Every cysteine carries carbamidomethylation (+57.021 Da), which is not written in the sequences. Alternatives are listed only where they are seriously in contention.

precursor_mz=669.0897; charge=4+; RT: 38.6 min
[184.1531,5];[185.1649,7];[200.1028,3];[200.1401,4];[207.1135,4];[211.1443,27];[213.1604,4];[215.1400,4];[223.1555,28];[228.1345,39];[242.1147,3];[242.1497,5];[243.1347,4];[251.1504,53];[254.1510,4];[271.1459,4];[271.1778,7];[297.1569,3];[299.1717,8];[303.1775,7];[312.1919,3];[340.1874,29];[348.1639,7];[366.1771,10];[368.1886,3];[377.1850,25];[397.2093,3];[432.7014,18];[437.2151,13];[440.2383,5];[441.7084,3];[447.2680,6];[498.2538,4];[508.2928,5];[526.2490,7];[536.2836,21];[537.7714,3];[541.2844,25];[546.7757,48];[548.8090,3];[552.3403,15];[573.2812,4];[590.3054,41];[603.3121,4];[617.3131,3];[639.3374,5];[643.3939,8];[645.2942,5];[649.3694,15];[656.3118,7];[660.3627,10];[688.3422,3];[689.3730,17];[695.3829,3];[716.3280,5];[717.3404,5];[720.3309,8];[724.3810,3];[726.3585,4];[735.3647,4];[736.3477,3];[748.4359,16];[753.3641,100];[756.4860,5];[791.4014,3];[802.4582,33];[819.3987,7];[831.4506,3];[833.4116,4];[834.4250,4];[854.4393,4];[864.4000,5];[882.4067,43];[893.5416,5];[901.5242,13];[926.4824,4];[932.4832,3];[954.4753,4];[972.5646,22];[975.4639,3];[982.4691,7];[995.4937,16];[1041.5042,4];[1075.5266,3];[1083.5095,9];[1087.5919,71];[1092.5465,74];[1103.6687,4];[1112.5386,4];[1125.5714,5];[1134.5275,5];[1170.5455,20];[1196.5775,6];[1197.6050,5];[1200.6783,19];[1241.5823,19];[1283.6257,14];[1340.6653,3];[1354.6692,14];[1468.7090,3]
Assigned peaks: 303.1775 y3 +GAR, 440.2383 y4 +H, 541.2844 y5 +T, 271.1459 y5^2, 656.3118 y6 +D, 753.3641 y7 +P, 377.1850 y7^2, 882.4067 y8 +E, 441.7084 y8^2, 995.4937 y9 +L, 498.2538 y9^2, 1092.5465 y10 +P, 546.7757 y10^2, 603.3121 y11^2 +I, 228.1345 b3 +AGV, 299.1717 b4 +A, 1468.7090 b15, 791.4014 b16^2 +I, 864.4000 y8-18, 432.7014 y8-18^2, 1075.5266 y10-17, 537.7714 y10-18^2, 954.4753 y18-17^2, 200.1401 a3, 271.1778 a4, 340.1874 internal-EIP, 397.2093 internal-PLAD, 526.2490 internal-PLADE, 639.3374 internal-PLADEI
Shortlist: {"AGVASTYVGHPLADEIPLEPDTHGAR": 0.90}
Chemical formula: C117H181N33O39; Calculated mass: 2672.3194 Da; Error: +3.8 ppm; Matched intensity: 41%; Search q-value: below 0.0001; Measured neutral mass: 2672.330 Da
Probably co-isolated: HLDAVLVPGGFGR (2+), giving 251.1504 b2, 366.1771 b3, 437.2151 b4, 536.2836 b5, 590.3054 y6, 649.3694 b6, 689.3730 y7, 748.4359 b7, 802.4582 y8, 901.5242 y9, 972.5646 y10, 1087.5919 y11, 1200.6783 y12

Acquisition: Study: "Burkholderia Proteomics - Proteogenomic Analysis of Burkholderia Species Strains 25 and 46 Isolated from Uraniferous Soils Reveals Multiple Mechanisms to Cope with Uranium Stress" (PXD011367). Organism of origin: Burkholderia sp. H5.7(2011). Sample conditions: strain: SRS-46; genome: SAMN08567954; material: cells; treatment: untreated (no uranium); dose: 0 µM uranium; time: 1 day; medium: 4 M medium with 0.04% yeast extract. The digestion used trypsin. Run on Q Exactive.